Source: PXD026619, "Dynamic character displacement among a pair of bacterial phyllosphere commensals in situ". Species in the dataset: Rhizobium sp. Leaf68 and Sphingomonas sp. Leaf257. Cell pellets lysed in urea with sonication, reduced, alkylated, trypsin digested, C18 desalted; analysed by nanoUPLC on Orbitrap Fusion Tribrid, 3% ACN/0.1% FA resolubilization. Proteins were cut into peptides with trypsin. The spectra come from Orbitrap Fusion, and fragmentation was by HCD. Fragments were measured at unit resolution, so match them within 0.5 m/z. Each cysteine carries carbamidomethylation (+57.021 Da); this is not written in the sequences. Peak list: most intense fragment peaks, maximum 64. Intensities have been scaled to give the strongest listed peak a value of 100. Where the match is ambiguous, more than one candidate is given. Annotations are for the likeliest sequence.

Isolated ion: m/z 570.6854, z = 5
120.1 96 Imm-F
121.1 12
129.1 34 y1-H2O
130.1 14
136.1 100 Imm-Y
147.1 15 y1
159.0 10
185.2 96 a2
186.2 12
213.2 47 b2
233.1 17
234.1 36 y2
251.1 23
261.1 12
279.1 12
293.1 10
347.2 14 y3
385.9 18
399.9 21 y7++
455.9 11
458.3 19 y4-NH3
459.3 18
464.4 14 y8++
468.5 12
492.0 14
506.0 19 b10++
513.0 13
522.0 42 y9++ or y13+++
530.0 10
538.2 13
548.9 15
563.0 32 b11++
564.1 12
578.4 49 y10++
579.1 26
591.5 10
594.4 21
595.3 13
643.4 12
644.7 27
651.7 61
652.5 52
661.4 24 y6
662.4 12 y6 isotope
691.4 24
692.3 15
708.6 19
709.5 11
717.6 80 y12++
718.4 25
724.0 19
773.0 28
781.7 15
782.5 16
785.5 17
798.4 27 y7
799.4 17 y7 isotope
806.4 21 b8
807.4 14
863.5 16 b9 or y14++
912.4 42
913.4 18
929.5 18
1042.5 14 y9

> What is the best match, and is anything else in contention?
1. VLGGRPPEGFNYEMFLDEHGEKISK: near certain, 99%

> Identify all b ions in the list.
b2, b8, b10 and b11.

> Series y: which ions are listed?
y1, y2, y3, y6, y7, y8, y9, y10 and y12.